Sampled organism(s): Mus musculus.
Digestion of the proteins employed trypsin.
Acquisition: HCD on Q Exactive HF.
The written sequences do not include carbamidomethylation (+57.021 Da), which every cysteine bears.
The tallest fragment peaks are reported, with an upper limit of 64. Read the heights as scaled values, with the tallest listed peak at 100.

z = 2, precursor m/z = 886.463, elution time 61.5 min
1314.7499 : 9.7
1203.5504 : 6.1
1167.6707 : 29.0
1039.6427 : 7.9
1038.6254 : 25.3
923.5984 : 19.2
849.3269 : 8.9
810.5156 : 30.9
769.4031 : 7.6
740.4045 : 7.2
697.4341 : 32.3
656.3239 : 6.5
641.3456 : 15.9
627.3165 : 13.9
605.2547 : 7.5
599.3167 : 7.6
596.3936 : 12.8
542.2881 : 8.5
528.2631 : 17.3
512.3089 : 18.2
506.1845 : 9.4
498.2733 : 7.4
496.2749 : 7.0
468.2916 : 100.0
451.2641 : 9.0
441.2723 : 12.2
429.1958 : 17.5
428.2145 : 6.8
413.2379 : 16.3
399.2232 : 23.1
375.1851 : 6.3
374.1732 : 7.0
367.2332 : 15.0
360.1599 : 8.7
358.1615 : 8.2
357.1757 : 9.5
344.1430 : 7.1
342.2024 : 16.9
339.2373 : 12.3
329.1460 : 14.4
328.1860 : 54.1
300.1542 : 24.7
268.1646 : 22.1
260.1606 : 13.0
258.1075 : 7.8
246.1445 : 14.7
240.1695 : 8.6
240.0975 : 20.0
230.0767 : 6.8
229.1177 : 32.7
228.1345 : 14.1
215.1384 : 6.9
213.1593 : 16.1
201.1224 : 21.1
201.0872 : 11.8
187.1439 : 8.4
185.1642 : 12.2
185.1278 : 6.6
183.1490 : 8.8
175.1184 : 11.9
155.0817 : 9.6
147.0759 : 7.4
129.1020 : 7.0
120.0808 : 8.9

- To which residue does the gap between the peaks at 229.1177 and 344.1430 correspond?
  Observed difference: 115.0253. Matching residue: aspartate (D). Residue mass: 115.0269.

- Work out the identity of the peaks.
  120.0808 is immonium F, 175.1184 is y1, 201.1224 is a2, 229.1177 is b2, 342.2024 is DII internal, 344.1430 is b3, 358.1615 is EDI internal, 451.2641 is y4-NH3, 468.2916 is y4, 506.1845 is EDNF internal, 596.3936 is y5, 605.2547 is b5, 697.4341 is y6, 810.5156 is y7, 849.3269 is b7, 923.5984 is y8, 1038.6254 is y9, 1167.6707 is y10, 1314.7499 is y11

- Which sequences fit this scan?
  VEDNFEDIITKPPVR
Reliability: 99%
Next best: nothing close

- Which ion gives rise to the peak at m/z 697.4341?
  m/z 697.4341: y6, the last 6 residues (TKPPVR), charge 1+.

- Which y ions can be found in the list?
  y1, y4, y5, y6, y7, y8, y9, y10 and y11.